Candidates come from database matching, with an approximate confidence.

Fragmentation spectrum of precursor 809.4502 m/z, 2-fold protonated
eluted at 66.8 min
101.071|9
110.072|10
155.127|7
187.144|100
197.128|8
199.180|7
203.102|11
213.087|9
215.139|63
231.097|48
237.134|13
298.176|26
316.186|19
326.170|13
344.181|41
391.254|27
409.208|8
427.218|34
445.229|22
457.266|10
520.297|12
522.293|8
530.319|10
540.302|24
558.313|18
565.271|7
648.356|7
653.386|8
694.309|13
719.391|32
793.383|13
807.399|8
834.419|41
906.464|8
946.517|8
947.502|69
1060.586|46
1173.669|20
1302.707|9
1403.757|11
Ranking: {"TLTELILDAQEHVK[Label:13C(6)15N(2)]": 0.99}
Mods: a heavy SILAC label on K14 | Formula: C65[13C]6H120N16[15N]2O24 | Error: -0.4 ppm | Share of listed intensity explained: 91% | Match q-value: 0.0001 | Protein match: Nucleolar transcription factor 1 (UBTF, P17480) | Position in protein: 84-97 | Observed mass: 1616.886 Da
Peak identities:
101.071|9 = Imm-Q
110.072|10 = Imm-H
155.127|7 = y1
187.144|100 = a2
197.128|8 = b2-H2O
199.180|7 = ?
203.102|11 = internal TE-CO
213.087|9 = internal TE-H2O
215.139|63 = b2
231.097|48 = internal TE
237.134|13 = internal HV
298.176|26 = b3-H2O
316.186|19 = b3
326.170|13 = internal LTE-H2O
344.181|41 = internal LTE
391.254|27 = y3
409.208|8 = ?
427.218|34 = b4-H2O
445.229|22 = b4
457.266|10 = internal LTEL
520.297|12 = y4
522.293|8 = ?
530.319|10 = a5
540.302|24 = b5-H2O
558.313|18 = b5
565.271|7 = ?
648.356|7 = y5
653.386|8 = b6-H2O
694.309|13 = ?
719.391|32 = y6
793.383|13 = ?
807.399|8 = ?
834.419|41 = y7
906.464|8 = ?
946.517|8 = ?
947.502|69 = y8
1060.586|46 = y9
1173.669|20 = y10
1302.707|9 = y11
1403.757|11 = y12

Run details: The analysed material came from Homo sapiens. Experimental condition: strain: HEK293T; material: nuclear extract pull-down; extract: mononucleosome pull-down, in-gel digest; bait: H2AK119ub1 mononucleosome and unmodified H2A mononucleosome mixed. The enzyme used for digestion was trypsin. Spectra from Q Exactive, fragmentation method HCD.